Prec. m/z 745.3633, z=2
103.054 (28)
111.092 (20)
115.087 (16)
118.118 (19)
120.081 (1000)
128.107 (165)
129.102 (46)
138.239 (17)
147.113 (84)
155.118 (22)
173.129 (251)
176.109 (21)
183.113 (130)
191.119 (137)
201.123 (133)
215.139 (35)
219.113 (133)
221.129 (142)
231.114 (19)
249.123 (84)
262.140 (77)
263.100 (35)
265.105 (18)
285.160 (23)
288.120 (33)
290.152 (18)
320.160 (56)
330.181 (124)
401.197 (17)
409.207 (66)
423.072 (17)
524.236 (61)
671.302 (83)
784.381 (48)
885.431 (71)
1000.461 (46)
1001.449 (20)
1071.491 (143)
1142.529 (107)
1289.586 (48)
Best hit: VTFAADTLFDFDK (99%)
PTMs: none
Elemental formula: C70H100N14O22
Calculated mass: 1488.7137 Da
Error: -1.1 ppm
Bond coverage: 11 of 12
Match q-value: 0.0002
Source protein: OmpA family protein (H16_A0788, Q0KDI6)
Protein's organism: Cupriavidus necator
Observed mass: 1488.712 Da
Residues the ladder does not order: V1-T2
Identified fragments: 120.081 immonium F; 129.102 y(1)-H2O; 147.113 y(1); 173.129 a(2); 183.113 b(2)-H2O; 191.119 internal FA-CO; 201.123 b(2); 215.139 internal TL; 219.113 internal FA; 221.129 internal TF-CO; 231.114 internal TF-H2O; 249.123 internal TF; 262.140 y(2); 263.100 internal FD; 288.120 internal ADT; 320.160 internal TFA; 330.181 b(3)-H2O; 409.207 y(3); 524.236 y(4); 671.302 y(5); 784.381 y(6); 885.431 y(7); 1000.461 y(8); 1071.491 y(9); 1142.529 y(10); 1289.586 y(11)

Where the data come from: Sample: Cupriavidus necator H16. Recorded for this sample: strain: Re2058/pCB113 (derived from H16); material: promoter pull-down eluate from crude protein extract; medium: mineral salts medium with canola oil and urea; treatment: promoter DNA pull-down. Protein digestion was performed with trypsin. Acquisition was done on Q Exactive HF. Fragment peaks have been charge-reduced to 1+ wherever their charge could be determined.